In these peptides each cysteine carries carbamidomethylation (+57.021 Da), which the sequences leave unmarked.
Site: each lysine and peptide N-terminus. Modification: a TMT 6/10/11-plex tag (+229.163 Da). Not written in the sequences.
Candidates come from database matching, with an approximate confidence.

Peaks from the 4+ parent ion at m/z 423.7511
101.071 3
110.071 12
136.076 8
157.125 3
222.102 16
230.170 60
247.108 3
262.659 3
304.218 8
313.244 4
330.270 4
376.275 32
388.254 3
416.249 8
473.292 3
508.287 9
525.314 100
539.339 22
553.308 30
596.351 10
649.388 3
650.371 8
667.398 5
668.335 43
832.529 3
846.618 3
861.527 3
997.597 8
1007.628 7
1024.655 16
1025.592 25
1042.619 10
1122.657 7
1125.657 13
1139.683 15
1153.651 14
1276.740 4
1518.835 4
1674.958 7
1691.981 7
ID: WHDKQYK
Confidence in the match: 99%
Close rivals: none
Modifications: only the fixed ones; Error: -0.6 ppm; Share of listed intensity explained: 84%; Bond coverage: 6 of 6; Neutral mass: 1690.975 Da; Stretches of unproven order: none
Assignments: 101.071 is Q immonium, 110.071 is H immonium, 136.076 is Y immonium, 230.170 is whole tag, 376.275 is y(1), 388.254 is a(1), 416.249 is b(1), 473.292 is internal DK, 525.314 is a(2), 539.339 is y(2), 553.308 is b(2), 649.388 is y(3)-H2O, 650.371 is y(3)-NH3, 667.398 is y(3), 668.335 is b(3), 997.597 is a(4), 1007.628 is y(4)-NH3, 1024.655 is y(4), 1025.592 is b(4), 1122.657 is y(5)-NH3, 1125.657 is a(5), 1139.683 is y(5), 1153.651 is b(5), 1276.740 is y(6), 1691.981 is precursor

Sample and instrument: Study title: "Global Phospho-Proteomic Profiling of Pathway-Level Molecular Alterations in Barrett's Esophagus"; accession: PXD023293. Sample: Homo sapiens. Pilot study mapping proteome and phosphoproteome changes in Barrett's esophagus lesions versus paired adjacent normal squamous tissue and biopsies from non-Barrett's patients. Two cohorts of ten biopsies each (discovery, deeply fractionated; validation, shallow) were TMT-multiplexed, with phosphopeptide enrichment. Sample details: material: esophageal biopsy; multiplexed: Barrett's esophagus, paired adjacent normal and non-Barrett's control biopsies. The enzyme used for digestion was trypsin. The measurements were made on Q Exactive HF-X. The software merged each recognised isotope cluster into one peak at charge 1.